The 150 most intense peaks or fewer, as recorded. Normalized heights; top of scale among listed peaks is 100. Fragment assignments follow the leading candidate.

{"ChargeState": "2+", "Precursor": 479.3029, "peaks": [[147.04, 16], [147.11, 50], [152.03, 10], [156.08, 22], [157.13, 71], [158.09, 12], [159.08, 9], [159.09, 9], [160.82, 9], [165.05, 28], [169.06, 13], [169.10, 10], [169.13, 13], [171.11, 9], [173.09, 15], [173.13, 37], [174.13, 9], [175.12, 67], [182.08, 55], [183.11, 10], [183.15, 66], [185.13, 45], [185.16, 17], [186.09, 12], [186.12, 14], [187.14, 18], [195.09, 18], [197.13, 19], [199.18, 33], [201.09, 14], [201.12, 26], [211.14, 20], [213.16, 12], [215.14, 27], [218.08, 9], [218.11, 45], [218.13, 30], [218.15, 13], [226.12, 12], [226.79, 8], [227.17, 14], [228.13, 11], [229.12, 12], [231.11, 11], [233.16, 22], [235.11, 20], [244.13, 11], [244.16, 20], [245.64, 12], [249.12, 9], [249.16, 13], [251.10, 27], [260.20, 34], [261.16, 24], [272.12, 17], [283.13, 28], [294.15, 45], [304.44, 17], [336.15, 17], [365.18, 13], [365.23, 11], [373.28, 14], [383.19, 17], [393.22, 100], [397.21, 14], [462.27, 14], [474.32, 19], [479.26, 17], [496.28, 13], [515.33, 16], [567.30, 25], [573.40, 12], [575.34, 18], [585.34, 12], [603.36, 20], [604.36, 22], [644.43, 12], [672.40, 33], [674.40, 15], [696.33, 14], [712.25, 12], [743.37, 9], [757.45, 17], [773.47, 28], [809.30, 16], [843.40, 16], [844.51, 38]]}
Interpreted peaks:
y1: 147.11
a2: 157.13
b2: 185.13
y2: 260.20
y3: 373.28
y4: 474.32
y5: 573.40
y6: 644.43
y7: 773.47
y8: 844.51
Suggested sequence: IAEAVTLIK [confident, 99%]
Mods: none
Share of listed intensity explained: 17%
Bonds covered: 8 of 8
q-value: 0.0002
From protein: Zinc finger BED domain-containing protein 5 (ZBED5, Q49AG3)
Protein positions: 353-361
Precursor neutral mass: 956.591 Da

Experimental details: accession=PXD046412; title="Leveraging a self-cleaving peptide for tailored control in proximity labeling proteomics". The sample was prepared from Homo sapiens. The study tests a T2A self-cleaving peptide and a non-cleavable mutant as matched controls for TurboID proximity labeling, so that the protein of interest is present in both experimental and control setups. It is applied to find interactors of the glucocorticoid receptor and the SARS-CoV-2 nucleocapsid and NSP7 proteins in doxycycline-inducible human cells. Enzymatic digestion was performed using trypsin. The peptides were measured on Q Exactive HF. Multiply charged fragments may be listed at their singly charged m/z, since the data were charge-deconvoluted.